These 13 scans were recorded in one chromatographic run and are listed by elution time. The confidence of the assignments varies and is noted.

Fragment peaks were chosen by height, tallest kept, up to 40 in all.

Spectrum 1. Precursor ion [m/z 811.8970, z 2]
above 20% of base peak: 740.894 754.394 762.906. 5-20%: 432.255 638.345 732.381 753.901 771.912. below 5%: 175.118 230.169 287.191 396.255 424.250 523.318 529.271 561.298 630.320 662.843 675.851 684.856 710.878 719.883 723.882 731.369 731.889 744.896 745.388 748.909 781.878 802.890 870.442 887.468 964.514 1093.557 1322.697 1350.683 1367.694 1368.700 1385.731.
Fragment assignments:
175.118: y1
432.255: y4
561.298: y5
287.191: b1
424.250: b2
523.318: b3
638.345: b4
630.320: y6-H3PO4
731.369: y7-H3PO4
887.468: y8-H3PO4
964.514: b7-H3PO4
1093.557: b8-H3PO4
1350.683: b11-H3PO4
675.851: b11-H3PO4 2+
396.255: a2
762.906: p-H3PO4 2+
802.890: p-H2O 2+
230.169: intact tag
Putative peptide: (tmt)-GHVDRTS(ph)ESGLR (confidence 90%) / (tmt)-GHVDRT(ph)SESGLR (confidence 10%)
Positional isomers that this scan does not fully resolve.

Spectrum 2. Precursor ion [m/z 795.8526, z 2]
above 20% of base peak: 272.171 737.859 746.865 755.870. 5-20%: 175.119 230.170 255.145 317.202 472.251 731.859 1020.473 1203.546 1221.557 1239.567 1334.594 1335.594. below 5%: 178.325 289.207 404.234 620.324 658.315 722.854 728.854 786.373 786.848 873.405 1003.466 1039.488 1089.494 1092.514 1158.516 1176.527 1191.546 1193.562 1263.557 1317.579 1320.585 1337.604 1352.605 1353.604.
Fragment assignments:
175.119: y1
272.171: y2
472.251: y4
658.315: y6
786.373: y7
873.405: y8
1020.473: y9
317.202: b1
404.234: b2
255.145: y2-NH3
1089.494: y10-H3PO4
1176.527: y11-H3PO4
620.324: b4-H3PO4
1092.514: b9-H3PO4
1221.557: b10-H3PO4
289.207: a1
746.865: p-H3PO4 2+
786.848: p-H2O 2+
230.170: intact tag
Putative peptide: (tmt)-SSS(ph)FSQGEAEPR (confidence 98%)

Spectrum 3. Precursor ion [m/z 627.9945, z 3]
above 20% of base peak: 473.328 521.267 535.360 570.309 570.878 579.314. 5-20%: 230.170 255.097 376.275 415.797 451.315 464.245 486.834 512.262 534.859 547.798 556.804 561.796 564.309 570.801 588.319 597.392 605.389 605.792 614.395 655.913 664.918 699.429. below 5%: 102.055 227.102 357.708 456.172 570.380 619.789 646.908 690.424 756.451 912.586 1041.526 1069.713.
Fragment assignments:
376.275: y1
473.328: y2
415.797: y3 2+
451.315: y4 2+
486.834: y5 2+
1069.713: y6
535.360: y6 2+
570.878: y7 2+
614.395: y8 2+
664.918: y9 2+
605.389: y8-H2O 2+
655.913: y9-H2O 2+
699.429: y10-H3PO4 2+
756.451: y11-H3PO4 2+
255.097: b2-H2O
456.172: b4-H3PO4
597.392: internal PAAK(tmt)
102.055: immonium E
230.170: intact tag
Putative peptide: (ac)-TENS(ph)TSAPAAK(tmt)PK(tmt) (confidence 65%) / (ac)-TENSTS(ph)APAAK(tmt)PK(tmt) (confidence 20%) / (ac)-TENST(ph)SAPAAK(tmt)PK(tmt) (confidence 10%)
Positional isomers that this scan does not fully resolve.

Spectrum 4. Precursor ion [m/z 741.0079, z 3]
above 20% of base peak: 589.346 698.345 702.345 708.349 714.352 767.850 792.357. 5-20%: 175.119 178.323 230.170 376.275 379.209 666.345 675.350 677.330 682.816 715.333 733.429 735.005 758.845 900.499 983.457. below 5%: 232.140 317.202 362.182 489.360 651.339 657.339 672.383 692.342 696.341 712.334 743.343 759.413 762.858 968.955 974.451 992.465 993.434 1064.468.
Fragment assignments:
175.119: y1
232.140: y2
379.209: y3
589.346: y5
715.333: y14 2+
317.202: b1
677.330: b5
792.357: b6
993.434: b9
1064.468: b10
682.816: b13 2+
362.182: y3-NH3
672.383: y6-H3PO4
759.413: y7-H3PO4
666.345: y14-H3PO4 2+
767.850: b15-H3PO4 2+
708.349: p-H3PO4 3+
735.005: p-H2O 3+
230.170: intact tag
Putative peptide: (tmt)-SGSSEDSGGASGRST(ph)PLFGR (confidence 95%) / (tmt)-SGSSEDSGGASGRS(ph)TPLFGR (confidence 5%)
Positional isomers that this scan does not fully resolve.

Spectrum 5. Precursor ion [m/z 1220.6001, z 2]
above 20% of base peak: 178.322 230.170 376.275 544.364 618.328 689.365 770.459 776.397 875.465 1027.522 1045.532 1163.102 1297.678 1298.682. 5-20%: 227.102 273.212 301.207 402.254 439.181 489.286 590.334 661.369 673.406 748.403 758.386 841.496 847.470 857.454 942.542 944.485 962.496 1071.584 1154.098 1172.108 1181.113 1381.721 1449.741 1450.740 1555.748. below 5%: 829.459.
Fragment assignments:
376.275: y1
544.364: y3
673.406: y4
770.459: y5
841.496: y6
942.542: y7
1071.584: y8
1297.678: y10
301.207: b1
402.254: b2
489.286: b3
618.328: b4
689.365: b5
776.397: b6
875.465: b7
962.496: b8
758.386: b6-H2O
857.454: b7-H2O
944.485: b8-H2O
1045.532: b9-H3PO4
273.212: a1
590.334: a4
661.369: a5
748.403: a6
847.470: a7
227.102: internal PE
230.170: intact tag
1298.682: y10 M+1
Putative peptide: (tmt)-ATSEASVST(ph)PEETAPEPAK(tmt) (confidence 95%)

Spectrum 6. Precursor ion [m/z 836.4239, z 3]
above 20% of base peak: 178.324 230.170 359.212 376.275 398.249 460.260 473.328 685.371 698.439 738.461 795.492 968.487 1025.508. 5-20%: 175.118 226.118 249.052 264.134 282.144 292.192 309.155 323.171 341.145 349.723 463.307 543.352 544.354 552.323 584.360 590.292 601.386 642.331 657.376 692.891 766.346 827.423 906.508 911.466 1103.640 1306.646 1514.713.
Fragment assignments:
376.275: y1
473.328: y2
601.386: y3
698.439: y4
349.723: y4 2+
795.492: y5
398.249: y5 2+
359.212: b1
460.260: b2
685.371: b4
911.466: b6
968.487: b7
1025.508: b8
1306.646: b11
584.360: y3-NH3
1103.640: y9-H3PO4
552.323: y9-H3PO4 2+
692.891: y12-H3PO4 2+
657.376: a4
226.118: internal PQ
264.134: internal PPS-H2O
282.144: internal PPS
309.155: internal GGPP
323.171: internal PQP
341.145: internal PEGG
230.170: intact tag
Putative peptide: (tmt)-ETPQPEGGPPSPAGT(ph)PPQPK(tmt) (confidence 98%)

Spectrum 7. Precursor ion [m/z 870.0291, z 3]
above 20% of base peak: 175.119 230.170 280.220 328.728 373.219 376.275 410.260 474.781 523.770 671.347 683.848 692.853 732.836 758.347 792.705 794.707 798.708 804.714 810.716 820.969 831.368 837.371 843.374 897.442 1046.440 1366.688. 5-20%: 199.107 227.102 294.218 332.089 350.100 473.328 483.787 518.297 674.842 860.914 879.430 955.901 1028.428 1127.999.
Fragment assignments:
175.119: y1
373.219: y3
294.218: b1 2+
523.770: b4 2+
732.836: b8 2+
955.901: b12 2+
671.347: y7-H3PO4
897.442: y9-H3PO4
1046.440: y10-H3PO4
328.728: b2-H3PO4 2+
410.260: b3-H3PO4 2+
474.781: b4-H3PO4 2+
518.297: b5-H3PO4 2+
1366.688: b8-H3PO4
683.848: b8-H3PO4 2+
758.347: b9-H3PO4 2+
837.371: p-H3PO4 3+
199.107: internal PT
227.102: internal PE
230.170: intact tag
Putative peptide: (tmt)-K(tmt)S(ph)YESSEDC(mmts)PEAASS(ph)PTR (confidence 85%) / (tmt)-K(tmt)S(ph)YESSEDC(mmts)PEAAS(ph)SPTR (confidence 10%)
Positional isomers that this scan does not fully resolve.

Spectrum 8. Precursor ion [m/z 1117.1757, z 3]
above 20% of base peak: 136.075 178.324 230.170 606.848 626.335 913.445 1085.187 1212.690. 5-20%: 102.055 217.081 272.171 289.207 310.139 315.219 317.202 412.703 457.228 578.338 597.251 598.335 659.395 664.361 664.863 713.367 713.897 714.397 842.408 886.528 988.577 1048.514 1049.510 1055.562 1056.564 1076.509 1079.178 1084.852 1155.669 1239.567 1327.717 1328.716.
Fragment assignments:
272.171: y2
315.219: y3 2+
886.528: y5
1155.669: y8
578.338: y8 2+
1212.690: y9
606.848: y9 2+
1327.717: y10
664.361: y10 2+
713.897: y11 2+
317.202: b1
626.335: b4
713.367: b5
842.408: b6
913.445: b7
1076.509: b8
1239.567: b9
598.335: y9-NH3 2+
289.207: a1
1048.514: a8
217.081: internal SE
310.139: internal PPD
597.251: internal PPDSEA
102.055: immonium E
136.075: immonium Y
230.170: intact tag
664.863: y10 2+ M+1
714.397: y11 2+ M+1
1049.510: a8 M+1
1328.716: y10 M+1
Putative peptide: (tmt)-SPPDSEAYYGETDS(ph)DVDGPATQEK(tmt)PR (confidence 60%) / (tmt)-SPPDSEAYYGET(ph)DSDVDGPATQEK(tmt)PR (confidence 35%)
Positional isomers that this scan does not fully resolve.

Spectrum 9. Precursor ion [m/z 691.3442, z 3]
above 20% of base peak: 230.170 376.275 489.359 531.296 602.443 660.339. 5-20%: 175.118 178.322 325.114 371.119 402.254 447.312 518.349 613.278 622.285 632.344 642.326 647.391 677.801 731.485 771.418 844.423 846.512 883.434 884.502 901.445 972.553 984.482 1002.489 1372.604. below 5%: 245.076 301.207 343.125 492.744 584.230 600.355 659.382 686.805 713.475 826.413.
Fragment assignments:
376.275: y1
489.359: y2
602.443: y3
731.485: y4
846.512: y5
301.207: b1
402.254: b2
531.296: b3
660.339: b4
844.423: b6
901.445: b7
1002.489: b8
713.475: y4-H2O
972.553: y7-H3PO4
642.326: b4-H2O
826.413: b6-H2O
883.434: b7-H2O
984.482: b8-H2O
1372.604: b12-H3PO4
632.344: a4
245.076: internal DE
230.170: intact tag
Putative peptide: (tmt)-ATEEPSGTGS(ph)DELIK(tmt) (confidence 95%) / (tmt)-ATEEPSGT(ph)GSDELIK(tmt) (confidence 5%)
Positional isomers that this scan does not fully resolve.

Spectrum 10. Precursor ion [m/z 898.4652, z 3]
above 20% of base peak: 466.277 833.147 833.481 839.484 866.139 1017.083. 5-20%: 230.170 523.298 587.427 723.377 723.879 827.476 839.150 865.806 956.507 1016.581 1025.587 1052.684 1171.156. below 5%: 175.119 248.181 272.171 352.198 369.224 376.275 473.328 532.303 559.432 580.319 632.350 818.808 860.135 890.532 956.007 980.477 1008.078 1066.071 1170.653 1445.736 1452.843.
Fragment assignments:
175.119: y1
272.171: y2
369.224: y3
466.277: y4
587.427: b1
352.198: y3-NH3
632.350: y6-H3PO4
523.298: y10-H3PO4 2+
1445.736: y14-H3PO4
723.377: y14-H3PO4 2+
1052.684: b6-H3PO4
1452.843: b10-H3PO4
559.432: a1
865.806: p-H3PO4 3+
230.170: intact tag
723.879: y14-H3PO4 2+ M+1
Putative peptide: (tmt)-K(tmt)PLSVS(ph)PSTDGLRSPS(ph)PPPR (confidence 55%) / (tmt)-K(tmt)PLS(ph)VSPSTDGLRSPS(ph)PPPR (confidence 15%) / (tmt)-K(tmt)PLSVS(ph)PSTDGLRS(ph)PSPPPR (confidence 15%) / other (confidence 15%)
Positional isomers that this scan does not fully resolve.

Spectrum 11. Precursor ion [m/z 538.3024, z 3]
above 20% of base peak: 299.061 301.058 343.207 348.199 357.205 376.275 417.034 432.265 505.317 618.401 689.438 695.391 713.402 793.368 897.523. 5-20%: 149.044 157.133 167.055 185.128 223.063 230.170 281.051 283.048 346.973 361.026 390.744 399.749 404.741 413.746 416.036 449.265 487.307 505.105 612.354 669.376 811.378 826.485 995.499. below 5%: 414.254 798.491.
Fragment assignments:
376.275: y1
505.317: y2
618.401: y3
689.438: y4
432.265: b2
811.378: b5
995.499: b7
487.307: y2-H2O
414.254: b2-H2O
612.354: b4-H3PO4
713.402: b5-H3PO4
793.368: b5-H2O
826.485: b6-H3PO4
897.523: b7-H3PO4
157.133: internal LA-CO
185.128: internal LA
230.170: intact tag
Putative peptide: (tmt)-TTPT(ph)TLALEK(tmt) (confidence 70%) / (tmt)-TT(ph)PTTLALEK(tmt) (confidence 15%) / (tmt)-TTPTT(ph)LALEK(tmt) (confidence 5%) / (tmt)-T(ph)TPTTLALEK(tmt) (confidence 5%)
Positional isomers that this scan does not fully resolve.

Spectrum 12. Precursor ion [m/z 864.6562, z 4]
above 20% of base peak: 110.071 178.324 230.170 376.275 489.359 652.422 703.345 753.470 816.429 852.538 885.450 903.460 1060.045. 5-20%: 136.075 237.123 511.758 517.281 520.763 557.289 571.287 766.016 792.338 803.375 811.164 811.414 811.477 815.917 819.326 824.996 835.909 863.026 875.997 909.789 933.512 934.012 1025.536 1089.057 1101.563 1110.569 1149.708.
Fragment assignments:
376.275: y1
489.359: y2
652.422: y3
753.470: y4
852.538: y5
1149.708: y8
811.477: y13 2+
875.997: y14 2+
933.512: y15 2+
517.281: b3
703.345: b5
816.429: b6
903.460: b7
520.763: b8 2+
571.287: b9 2+
1025.536: y17-H3PO4 2+
885.450: b7-H2O
511.758: b8-H2O 2+
110.071: immonium H
136.075: immonium Y
230.170: intact tag
934.012: y15 2+ M+1
Putative peptide: (tmt)-TGEADLSHTS(ph)S(ph)DDESRAGTPSLVTYLK(tmt) (confidence 85%) / other (confidence 15%)

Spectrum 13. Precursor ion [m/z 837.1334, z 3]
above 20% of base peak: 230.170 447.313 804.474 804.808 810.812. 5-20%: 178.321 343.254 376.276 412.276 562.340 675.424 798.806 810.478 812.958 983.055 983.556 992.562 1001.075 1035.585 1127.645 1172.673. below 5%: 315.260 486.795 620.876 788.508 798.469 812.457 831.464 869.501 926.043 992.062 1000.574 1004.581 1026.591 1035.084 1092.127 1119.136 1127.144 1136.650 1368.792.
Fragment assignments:
376.276: y1
447.313: y2
562.340: y3
675.424: y4
788.508: y5
1004.581: y7
1172.673: y9
1368.792: y11
798.469: y13 2+
1000.574: y17 2+
343.254: b1
992.062: y17-NH3 2+
1035.084: y18-H3PO4 2+
412.276: b2-H3PO4
486.795: b7-H3PO4 2+
812.457: b14-H3PO4 2+
983.055: b17-H3PO4 2+
315.260: a1
804.474: p-H3PO4 3+
831.464: p-NH3 3+
230.170: intact tag
812.958: b14-H3PO4 2+ M+1
983.556: b17-H3PO4 2+ M+1
992.562: y17-NH3 2+ M+1
Putative peptide: (tmt)-LS(ph)FSGLRAPVPASELLDAK(tmt) (confidence 95%) / (tmt)-LSFS(ph)GLRAPVPASELLDAK(tmt) (confidence 5%)
Positional isomers that this scan does not fully resolve.

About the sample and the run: The sample material stems from Mus musculus. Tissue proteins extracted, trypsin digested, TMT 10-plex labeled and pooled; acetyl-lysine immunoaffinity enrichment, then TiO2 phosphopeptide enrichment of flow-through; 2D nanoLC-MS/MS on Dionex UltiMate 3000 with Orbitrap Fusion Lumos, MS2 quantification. Conditions of this sample: strain: C57BL/6J; material: quadriceps muscle; extract: TiO2 phosphopeptide enrichment (acetyl-lysine flow-through); sex: female; mixed groups: young, aged, aged + Corylin, pooled reference. Protein digestion was performed with trypsin. Source instrument: Orbitrap Fusion Lumos.